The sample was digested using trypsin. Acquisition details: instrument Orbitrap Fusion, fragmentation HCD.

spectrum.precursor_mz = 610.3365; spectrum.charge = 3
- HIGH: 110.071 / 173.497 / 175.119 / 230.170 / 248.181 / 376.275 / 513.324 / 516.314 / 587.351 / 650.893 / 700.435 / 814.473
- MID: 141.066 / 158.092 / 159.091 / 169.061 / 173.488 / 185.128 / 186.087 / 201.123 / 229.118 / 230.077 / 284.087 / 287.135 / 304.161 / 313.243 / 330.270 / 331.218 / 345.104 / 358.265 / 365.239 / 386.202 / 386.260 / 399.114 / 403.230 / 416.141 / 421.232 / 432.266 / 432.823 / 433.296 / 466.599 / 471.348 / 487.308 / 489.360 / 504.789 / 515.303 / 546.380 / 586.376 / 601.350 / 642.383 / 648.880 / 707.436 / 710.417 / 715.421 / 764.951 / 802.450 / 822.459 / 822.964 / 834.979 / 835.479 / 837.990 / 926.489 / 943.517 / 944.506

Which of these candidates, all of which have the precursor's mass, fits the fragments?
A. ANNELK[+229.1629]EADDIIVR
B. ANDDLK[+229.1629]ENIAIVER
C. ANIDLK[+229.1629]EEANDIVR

Result: B, ANDDLK[+229.1629]ENIAIVER.

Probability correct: 99%
Peak identities: 175.119: y1 | 304.161: y2 | 403.230: y3 | 516.314: y4 | 587.351: y5 | 700.435: y6 | 814.473: y7 | 943.517: y8 | 650.893: y9^2 | 707.436: y10^2 | 764.951: y11^2 | 822.459: y12^2 | 186.087: b2 | 416.141: b4 | 287.135: y2-NH3 | 386.202: y3-NH3 | 926.489: y8-NH3 | 642.383: y9-NH3^2 | 169.061: b2-NH3 | 284.087: b3-NH3 | 399.114: b4-NH3 | 158.092: a2 | 345.104: internal NDD | 586.376: internal DLK[+229.1629] | 601.350: internal K[+229.1629]EN | 715.421: internal DLK[+229.1629]E | 230.170: cleaved tag | 822.964: y12^2 iso1